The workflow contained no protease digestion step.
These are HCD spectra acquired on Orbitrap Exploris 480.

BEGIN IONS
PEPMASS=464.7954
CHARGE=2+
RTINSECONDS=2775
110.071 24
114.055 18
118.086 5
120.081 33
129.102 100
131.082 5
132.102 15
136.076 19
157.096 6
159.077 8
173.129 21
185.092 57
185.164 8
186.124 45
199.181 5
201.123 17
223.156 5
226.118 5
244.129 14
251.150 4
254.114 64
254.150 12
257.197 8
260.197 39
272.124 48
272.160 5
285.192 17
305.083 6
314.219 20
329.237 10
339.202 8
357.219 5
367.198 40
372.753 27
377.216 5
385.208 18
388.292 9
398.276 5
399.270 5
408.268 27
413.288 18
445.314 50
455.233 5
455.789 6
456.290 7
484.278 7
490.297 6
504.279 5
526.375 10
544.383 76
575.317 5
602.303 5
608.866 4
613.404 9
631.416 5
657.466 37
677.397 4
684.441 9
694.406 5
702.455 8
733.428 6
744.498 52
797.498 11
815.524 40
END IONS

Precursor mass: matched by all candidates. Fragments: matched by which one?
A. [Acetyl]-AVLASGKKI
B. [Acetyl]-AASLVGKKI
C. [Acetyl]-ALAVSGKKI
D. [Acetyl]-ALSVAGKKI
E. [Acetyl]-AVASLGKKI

Select B ([Acetyl]-AASLVGKKI).

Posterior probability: 99%
Matched peaks: b1+ (114.055), int(AS-CO) (131.082), y1+ (132.102), a2+ (157.096), int(AS) (159.077), int(SL-CO) (173.129), b2+ (185.092), int(GK) (186.124), int(SL) (201.123), a3+ (244.129), b3-H2O+ (254.114), int(ASL-H2O) (254.150), int(KK) (257.197), y2+ (260.197), b3+ (272.124), int(ASL) (272.160), int(VGK) (285.192), int(GKK) (314.219), y6++ (329.237), b4-H2O+ (367.198), y7++ (372.753), b4+ (385.208), y3+ (388.292), int(LVGK) (398.276), y8-H2O++ (399.270), y8++ (408.268), int(VGKK) (413.288), y4+ (445.314), p-H2O++ (455.789), b5+ (484.278), y5+ (544.383), y6+ (657.466), y7+ (744.498)